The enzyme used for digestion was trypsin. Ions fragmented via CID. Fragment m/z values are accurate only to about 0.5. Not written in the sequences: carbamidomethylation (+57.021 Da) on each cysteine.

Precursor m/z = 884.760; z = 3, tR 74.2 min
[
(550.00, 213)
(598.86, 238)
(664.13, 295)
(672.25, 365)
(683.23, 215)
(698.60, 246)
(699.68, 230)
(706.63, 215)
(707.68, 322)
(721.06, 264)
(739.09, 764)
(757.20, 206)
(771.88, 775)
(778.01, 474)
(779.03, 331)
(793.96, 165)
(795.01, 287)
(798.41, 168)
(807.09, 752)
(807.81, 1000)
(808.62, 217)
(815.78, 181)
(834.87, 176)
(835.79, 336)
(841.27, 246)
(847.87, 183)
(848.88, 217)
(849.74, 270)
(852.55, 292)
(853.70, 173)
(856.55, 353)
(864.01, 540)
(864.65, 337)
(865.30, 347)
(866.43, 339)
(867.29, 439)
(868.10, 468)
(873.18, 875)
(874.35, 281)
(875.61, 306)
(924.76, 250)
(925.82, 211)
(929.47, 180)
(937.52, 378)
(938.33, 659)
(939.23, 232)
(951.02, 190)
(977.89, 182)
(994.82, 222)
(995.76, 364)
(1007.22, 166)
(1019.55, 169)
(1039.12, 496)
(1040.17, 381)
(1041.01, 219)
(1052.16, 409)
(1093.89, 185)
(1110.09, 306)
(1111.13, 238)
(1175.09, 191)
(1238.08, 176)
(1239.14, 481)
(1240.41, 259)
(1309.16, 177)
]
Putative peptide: LAATHALYNALGFAQANFNNDMER
ID confidence: 99%
Elemental formula: C116H174N34O36S
Calculated mass: 2651.2551 Da
Share of listed intensity explained: 37%
Bonds covered: 12 of 23
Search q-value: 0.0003
Precursor neutral mass: 2651.258 Da
Residues the ladder does not order: L1-Y8, N9-L11, D21-M22, E23-R24
Peak assignments: {"y4": 550.00, "b12++": 598.86, "y5": 664.13, "b13++": 672.25, "b14++": 707.68, "y13++": 757.20, "b15++": 771.88, "y6": 778.01, "b16-H2O++": 798.41, "b16++": 807.81, "b8": 841.27, "b17++": 864.65, "b18++ or b9-NH3": 938.33, "b19++": 994.82, "y8": 1039.12, "y8 isotope": 1040.17, "b20++": 1052.16, "y9": 1110.09, "y9 isotope": 1111.13, "b22++": 1175.09, "y11": 1309.16}